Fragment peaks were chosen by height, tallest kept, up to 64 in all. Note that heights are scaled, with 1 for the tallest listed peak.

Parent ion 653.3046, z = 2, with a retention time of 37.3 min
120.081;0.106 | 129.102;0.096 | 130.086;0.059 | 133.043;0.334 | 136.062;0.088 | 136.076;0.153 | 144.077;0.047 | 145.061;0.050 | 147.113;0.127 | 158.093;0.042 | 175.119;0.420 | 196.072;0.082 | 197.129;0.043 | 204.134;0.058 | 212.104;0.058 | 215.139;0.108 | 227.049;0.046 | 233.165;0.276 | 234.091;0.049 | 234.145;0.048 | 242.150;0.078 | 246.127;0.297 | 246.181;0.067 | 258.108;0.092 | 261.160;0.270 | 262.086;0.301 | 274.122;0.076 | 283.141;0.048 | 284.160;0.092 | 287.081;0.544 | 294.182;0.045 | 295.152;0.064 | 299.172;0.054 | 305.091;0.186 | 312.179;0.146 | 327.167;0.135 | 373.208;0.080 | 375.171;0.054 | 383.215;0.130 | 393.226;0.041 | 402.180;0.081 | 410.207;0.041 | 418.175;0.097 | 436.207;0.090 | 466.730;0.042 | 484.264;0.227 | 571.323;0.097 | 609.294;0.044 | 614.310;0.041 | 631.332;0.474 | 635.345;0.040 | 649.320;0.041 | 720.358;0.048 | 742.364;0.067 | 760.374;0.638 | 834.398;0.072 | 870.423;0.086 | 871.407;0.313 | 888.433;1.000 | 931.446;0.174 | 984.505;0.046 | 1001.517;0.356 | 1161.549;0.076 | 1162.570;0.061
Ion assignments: y1 +R = 175.119, y2 +H = 312.179, y3 +A = 383.215, y4 +T = 484.264, y5 +F = 631.332, y6 +E = 760.374, y7 +Q = 888.433, y8 +I = 1001.517, y9 +C(+57.02) = 1161.549, b1 +(+43.01)-T = 145.061, b2 +C(+57.02) = 305.091, b3 +I = 418.175, y1-NH3 = 158.093, y2-NH3 = 295.152, y5-NH3 = 614.310, y6-H2O = 742.364, y7-H2O = 870.423, y7-NH3 = 871.407, y7-NH3²⁺ = 436.207, b2-H2O = 287.081, internal IQ = 242.150, internal C(+57.02)I-CO = 246.127, internal QE = 258.108, internal C(+57.02)I = 274.122, internal C(+57.02)IQ = 402.180, imm. F = 120.081, imm. C(cam) = 133.043
Top hit: (+43.01)-TC(+57.02)IQEFTAHR - firm, 99%
Modified residues: carbamylation on the N-terminus and carbamidomethylation on C2 | Elemental formula: C54H84N18O18S | Monoisotopic mass: 1304.5932 Da | Precursor error: +1.1 ppm | Cleavages seen: 9 of 9 | From protein: Striatin (STRN, O43815) | Protein positions: 739-748 | Stretches of unproven order: none

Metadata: The sample was prepared from Homo sapiens. Experimental condition: clinical group: histologically normal; time: adult; material: monocytes; extract: basic reversed-phase peptide fractionation; method: basic reversed-phase fractionation, LTQ Orbitrap Elite; fraction: 17. Protease: trypsin. Note that fragmentation was by HCD.